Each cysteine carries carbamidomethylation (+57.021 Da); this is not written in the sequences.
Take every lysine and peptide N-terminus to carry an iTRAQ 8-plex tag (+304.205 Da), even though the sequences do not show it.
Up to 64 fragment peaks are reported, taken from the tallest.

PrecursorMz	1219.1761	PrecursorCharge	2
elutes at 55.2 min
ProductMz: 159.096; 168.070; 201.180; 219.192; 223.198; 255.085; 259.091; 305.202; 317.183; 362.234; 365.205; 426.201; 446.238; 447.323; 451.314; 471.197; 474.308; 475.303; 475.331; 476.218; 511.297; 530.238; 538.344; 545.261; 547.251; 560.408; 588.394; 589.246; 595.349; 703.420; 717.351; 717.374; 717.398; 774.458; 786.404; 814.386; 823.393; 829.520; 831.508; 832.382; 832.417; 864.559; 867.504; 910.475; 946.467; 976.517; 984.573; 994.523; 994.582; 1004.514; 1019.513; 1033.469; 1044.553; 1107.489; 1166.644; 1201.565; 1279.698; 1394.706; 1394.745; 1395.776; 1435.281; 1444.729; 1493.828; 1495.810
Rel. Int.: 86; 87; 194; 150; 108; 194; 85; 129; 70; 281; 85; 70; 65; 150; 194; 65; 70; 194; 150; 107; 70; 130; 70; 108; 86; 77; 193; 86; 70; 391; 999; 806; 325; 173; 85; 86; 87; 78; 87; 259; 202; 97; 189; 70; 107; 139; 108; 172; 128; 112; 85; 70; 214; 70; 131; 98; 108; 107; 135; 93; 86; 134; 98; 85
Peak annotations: y3 (476.218) | y4 (547.251) | y6 (717.374) | y15²⁺ (832.417) | b1 (362.234) | b3 (588.394) | b4 (703.420) | b5 (774.458) | b7 (994.523) | b9 (1166.644) | b10 (1279.698) | b11 (1394.745) | b12 (1493.828) | y4-NH3 (530.238) | y7-NH3 (814.386) | b7-H2O (976.517) | a2 (447.323) | a3 (560.408)
Candidate: GLIDAGYTAIDVLNGIAWDR
ID confidence: 99%
PTMs: only the fixed ones; Chemical formula: C103[13C]7H173N28[15N]O33; Calculated mass: 2436.2956 Da; Precursor mass error: +17.3 ppm; Explained intensity: 36%; Backbone bonds with an ion: 12 of 19; Organism: Arachis hypogaea

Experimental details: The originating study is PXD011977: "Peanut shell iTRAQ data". Source species: Arachis hypogaea. iTRAQ-labelled peptides pooled, fractionated by high-pH (pH 9.8) reversed-phase HPLC on a Prominence system, fractions analysed on a TripleTOF 5600. Experimental condition: run type: fraction series; material: shell; extract: high-pH reversed-phase peptide fraction; itraq channels: mixed treatment conditions. Peptides were generated by digestion with trypsin. Acquisition instrument: TripleTOF 5600.